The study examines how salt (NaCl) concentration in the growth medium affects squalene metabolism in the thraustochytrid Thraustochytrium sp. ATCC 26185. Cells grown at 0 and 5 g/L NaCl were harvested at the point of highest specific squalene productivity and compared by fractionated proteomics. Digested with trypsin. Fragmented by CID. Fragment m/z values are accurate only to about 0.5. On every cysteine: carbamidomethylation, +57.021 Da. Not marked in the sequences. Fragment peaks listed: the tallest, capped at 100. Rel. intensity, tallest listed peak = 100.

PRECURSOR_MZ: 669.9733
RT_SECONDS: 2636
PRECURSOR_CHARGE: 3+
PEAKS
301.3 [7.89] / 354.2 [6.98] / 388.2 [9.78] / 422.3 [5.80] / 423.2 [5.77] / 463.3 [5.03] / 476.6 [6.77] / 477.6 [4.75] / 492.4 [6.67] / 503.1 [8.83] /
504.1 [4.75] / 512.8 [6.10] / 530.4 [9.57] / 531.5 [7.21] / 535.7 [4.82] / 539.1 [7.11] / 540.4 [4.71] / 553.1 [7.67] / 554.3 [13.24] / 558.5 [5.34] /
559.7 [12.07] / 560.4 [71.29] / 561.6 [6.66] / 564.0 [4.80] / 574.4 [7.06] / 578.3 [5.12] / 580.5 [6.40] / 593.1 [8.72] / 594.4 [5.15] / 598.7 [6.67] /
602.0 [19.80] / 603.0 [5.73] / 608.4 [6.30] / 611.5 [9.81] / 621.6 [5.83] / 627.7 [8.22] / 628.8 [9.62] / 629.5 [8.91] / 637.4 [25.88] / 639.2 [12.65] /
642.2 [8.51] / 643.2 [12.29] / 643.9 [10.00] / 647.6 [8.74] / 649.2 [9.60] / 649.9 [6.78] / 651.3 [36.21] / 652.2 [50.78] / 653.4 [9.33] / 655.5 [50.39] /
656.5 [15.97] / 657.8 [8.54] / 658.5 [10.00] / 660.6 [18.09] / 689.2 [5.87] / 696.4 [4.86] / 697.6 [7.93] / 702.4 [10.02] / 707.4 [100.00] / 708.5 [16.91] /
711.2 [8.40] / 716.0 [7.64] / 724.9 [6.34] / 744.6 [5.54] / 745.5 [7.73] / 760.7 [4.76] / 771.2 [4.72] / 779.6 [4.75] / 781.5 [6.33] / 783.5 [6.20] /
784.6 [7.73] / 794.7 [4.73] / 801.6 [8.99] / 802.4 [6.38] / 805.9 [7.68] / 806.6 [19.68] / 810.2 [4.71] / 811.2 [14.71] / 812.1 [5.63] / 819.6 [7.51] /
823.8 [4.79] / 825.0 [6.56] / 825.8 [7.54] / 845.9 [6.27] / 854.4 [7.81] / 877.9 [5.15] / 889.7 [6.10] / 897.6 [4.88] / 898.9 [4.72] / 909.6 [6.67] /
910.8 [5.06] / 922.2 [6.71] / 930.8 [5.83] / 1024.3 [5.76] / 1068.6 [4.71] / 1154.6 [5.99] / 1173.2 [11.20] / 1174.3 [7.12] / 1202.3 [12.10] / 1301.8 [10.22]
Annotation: 301.3 = y3, 388.2 = y4, 503.1 = y5, 560.4 = y6, 602.0 = b10²⁺, 611.5 = a5, 639.2 = b5, 651.3 = b11²⁺, 696.4 = b6, 707.4 = y7, 708.5 = y7 13C, 724.9 = b12²⁺, 806.6 = y8, 811.2 = b14²⁺, 1068.6 = y10, 1301.8 = b11
Interpretation: FKEAYGEDFDVFGN(deam)SPGK, 0.98
Mods: deamidation on N14
Theoretical neutral mass: 2006.8898 Da
Intensity explained: 33%
Backbone bonds with an ion: 9 of 17
Neutral mass: 2006.898 Da
Residues the ladder does not order: F1-Y5, E7-D8, F9-D10, P16-K18